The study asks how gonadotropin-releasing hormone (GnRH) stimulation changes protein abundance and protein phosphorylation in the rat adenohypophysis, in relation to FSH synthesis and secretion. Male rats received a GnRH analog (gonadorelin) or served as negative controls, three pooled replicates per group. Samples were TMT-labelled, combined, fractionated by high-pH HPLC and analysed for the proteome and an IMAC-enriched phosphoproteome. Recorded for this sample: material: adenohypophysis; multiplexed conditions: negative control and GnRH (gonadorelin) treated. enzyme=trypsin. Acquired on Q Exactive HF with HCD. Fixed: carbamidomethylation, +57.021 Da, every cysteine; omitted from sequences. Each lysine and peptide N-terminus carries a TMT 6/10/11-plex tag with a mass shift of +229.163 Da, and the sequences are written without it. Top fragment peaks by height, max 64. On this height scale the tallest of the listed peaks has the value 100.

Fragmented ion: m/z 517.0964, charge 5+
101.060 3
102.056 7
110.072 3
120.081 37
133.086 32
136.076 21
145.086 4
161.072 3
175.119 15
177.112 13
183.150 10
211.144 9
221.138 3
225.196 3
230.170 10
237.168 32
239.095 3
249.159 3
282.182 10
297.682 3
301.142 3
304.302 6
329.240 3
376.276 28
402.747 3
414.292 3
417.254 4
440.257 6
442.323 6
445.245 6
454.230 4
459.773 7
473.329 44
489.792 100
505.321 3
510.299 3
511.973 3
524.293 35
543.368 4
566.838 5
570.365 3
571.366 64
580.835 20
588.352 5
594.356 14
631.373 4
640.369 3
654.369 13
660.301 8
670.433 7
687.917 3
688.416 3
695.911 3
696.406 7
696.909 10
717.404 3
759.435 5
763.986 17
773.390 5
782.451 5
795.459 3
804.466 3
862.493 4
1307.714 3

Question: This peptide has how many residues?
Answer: 18 residues.

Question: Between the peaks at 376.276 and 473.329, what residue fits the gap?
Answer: Observed difference: 97.053. Matching residue: proline (P). Residue mass: 97.053.

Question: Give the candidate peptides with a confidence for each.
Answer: {"NLHPLNELFPLAYIEDPK": "99%"}

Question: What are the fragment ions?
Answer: imm E (102.056); imm H (110.072); imm F (120.081); imm Y (136.076); cleaved tag (230.170); y2++ (237.168); internal PLA (282.182); b3++ (297.682); y1+ (376.276); b5++ (402.747); internal PLAY (445.245); internal PLNE (454.230); b6++ (459.773); y2+ (473.329); b7++ (524.293); b8++ (580.835); y3+ (588.352); b3+ (594.356); b9++ (654.369); y4+ (717.404); b11++ (759.435)